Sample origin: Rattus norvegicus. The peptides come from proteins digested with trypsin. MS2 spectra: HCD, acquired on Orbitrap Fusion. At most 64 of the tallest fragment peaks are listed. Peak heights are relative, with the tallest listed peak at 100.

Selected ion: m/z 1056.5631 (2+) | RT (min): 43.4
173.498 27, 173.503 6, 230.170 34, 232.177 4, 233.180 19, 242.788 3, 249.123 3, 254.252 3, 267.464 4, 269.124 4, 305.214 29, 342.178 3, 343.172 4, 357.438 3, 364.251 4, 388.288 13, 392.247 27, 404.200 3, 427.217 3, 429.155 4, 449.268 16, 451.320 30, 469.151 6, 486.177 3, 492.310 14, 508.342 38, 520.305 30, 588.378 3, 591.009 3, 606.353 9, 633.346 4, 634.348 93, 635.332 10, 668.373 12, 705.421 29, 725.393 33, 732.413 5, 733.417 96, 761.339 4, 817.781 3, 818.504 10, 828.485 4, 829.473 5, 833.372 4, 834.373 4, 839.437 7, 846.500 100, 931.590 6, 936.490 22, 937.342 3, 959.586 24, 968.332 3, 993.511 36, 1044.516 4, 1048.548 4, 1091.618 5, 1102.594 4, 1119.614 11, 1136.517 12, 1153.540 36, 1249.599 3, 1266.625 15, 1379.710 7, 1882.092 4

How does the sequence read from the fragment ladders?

The precursor sits at m/z 1056.5631 with charge 2+, so the neutral mass is 2111.112 Da.

Reading the y ions from the C-terminus, with water plus a proton (19.018) as the start:
y1 451.320: +432.302 = K(+304.21)
y2 508.342: +57.022 = G
y3 668.373: +160.031 = C(+57.02)
y4 725.393: +57.020 = G
y5 839.437: +114.044 = N
y6 936.490: +97.053 = P
y7 993.511: +57.021 = G
y8 1153.540: +160.029 = C(+57.02)
y9 1266.625: +113.085 = L/I
y10 1379.710: +113.085 = L/I
Remaining mass between the last y ion and MH+: 732.41 = a gap, left open

The b series is read from the N-terminus and starts from a proton (1.007):
b1 392.247: +391.240 = S with the terminal +304.21
b2 449.268: +57.021 = G
b3 520.305: +71.037 = A
b4 634.348: +114.043 = N
b5 733.417: +99.069 = V
b6 846.500: +113.083 = L/I
b7 959.586: +113.086 = L/I
b8 1119.614: +160.028 = C(+57.02)

Matched to [TMTpro]-SGANVLIC[Carbamidomethyl]GPNGC[Carbamidomethyl]GK[TMTpro], 2111.111 Da calc. Telling L from I takes more than these masses.

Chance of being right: 0.99
Labelled peaks: 846.500 [b(6)]; 733.417 [b(5)]; 634.348 [b(4)]; 508.342 [y(2)]; 993.511 [y(7)]; 1153.540 [y(8)]; 725.393 [y(4)]; 451.320 [y(1)]; 520.305 [b(3)]; 305.214 [intact tag]; 705.421 [a(5)]; 392.247 [b(1)]; 959.586 [b(7)]; 936.490 [y(6)]; 449.268 [b(2)]; 1266.625 [y(9)]; 492.310 [a(3)]; 1136.517 [y(8)-NH3]; 668.373 [y(3)]; 1119.614 [b(8)]; 818.504 [a(6)]; 606.353 [a(4)]; 1379.710 [y(10)]; 839.437 [y(5)]; 931.590 [a(7)]; 1091.618 [a(8)]; 829.473 [b(6)-NH3]; 828.485 [b(6)-H2O]; 364.251 [a(1)]; 269.124 [internal-GPN]; 429.155 [internal-C[Carbamidomethyl]GPN]; 1102.594 [b(8)-NH3]; 342.178 [internal-GANV]; 486.177 [internal-PNGC[Carbamidomethyl]G]; 1249.599 [y(9)-NH3]